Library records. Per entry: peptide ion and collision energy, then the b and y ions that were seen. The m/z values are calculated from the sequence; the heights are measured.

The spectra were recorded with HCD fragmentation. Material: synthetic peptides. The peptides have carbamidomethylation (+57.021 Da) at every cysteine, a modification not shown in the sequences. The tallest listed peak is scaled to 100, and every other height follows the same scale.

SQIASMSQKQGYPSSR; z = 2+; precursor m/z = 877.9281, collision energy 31
175.119 7 y1
216.098 100 b2
262.151 2 y2
329.182 43 b3
349.183 3 y3
400.219 14 b4
446.236 96 y4
487.251 11 b5
569.286 2 y10(2+)
609.299 11 y5
618.292 4 b6
634.806 3 y11(2+)
666.321 41 y6
678.322 19 y12(2+)
705.324 7 b7
713.841 35 y13(2+)
770.383 48 y14(2+)
794.379 36 y7
833.382 7 b8
922.474 27 y8
1050.533 19 y9
1089.536 13 b10
1137.565 48 y10
1146.557 2 b11
1268.605 18 y11
1309.620 16 b12
1355.637 38 y12
1426.674 35 y13
1539.758 12 y14

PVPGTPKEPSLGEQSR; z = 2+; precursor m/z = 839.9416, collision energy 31
175.119 1 y1
197.128 3 b2
351.203 1 b4
390.210 1 y3
452.250 3 b5
576.274 1 y5
614.320 9 y11(2+)
664.844 2 y12(2+)
693.355 1 y13(2+)
741.881 100 y14(2+)
791.415 4 y15(2+)
806.441 1 b8
873.442 13 y8
1002.485 4 y9
1130.580 1 y10
1227.633 13 y11
1328.680 1 y12
1385.702 1 y13
1482.755 4 y14

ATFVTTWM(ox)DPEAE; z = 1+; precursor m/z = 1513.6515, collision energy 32
148.060 8 y1
320.160 28 b3
419.229 35 b4
445.193 100 y4
520.277 13 b5
560.220 34 y5
621.324 12 b6

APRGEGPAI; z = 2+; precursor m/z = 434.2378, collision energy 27
132.102 43 y1
169.097 5 b2
203.139 1 y2
284.646 3 b6(2+)
300.192 7 y3
325.198 2 b3
333.172 64 b7(2+)
357.213 2 y4
368.690 24 b8(2+)
382.220 1 b4
398.719 3 y8(2+)
511.262 10 b5
543.277 1 y6
568.284 59 b6
665.337 14 b7
699.378 3 y7
736.374 100 b8
796.431 3 y8

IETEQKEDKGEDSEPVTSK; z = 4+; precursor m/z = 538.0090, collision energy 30
147.113 14 y1
234.145 10 y2
243.134 45 b2
266.160 67 y5(2+)
335.193 31 y3
344.182 4 b3
434.261 7 y4
487.227 4 b8(2+)
531.314 95 y5
559.604 5 y15(3+)
636.301 100 y17(3+)
644.307 9 b11(2+)
646.304 11 y12(2+)
668.308 6 b18(3+)
679.315 81 y18(3+)
701.820 8 b12(2+)
710.826 14 y13(2+)
745.336 16 b13(2+)
774.873 7 y14(2+)
809.858 15 b14(2+)
838.902 5 y15(2+)
862.415 6 y8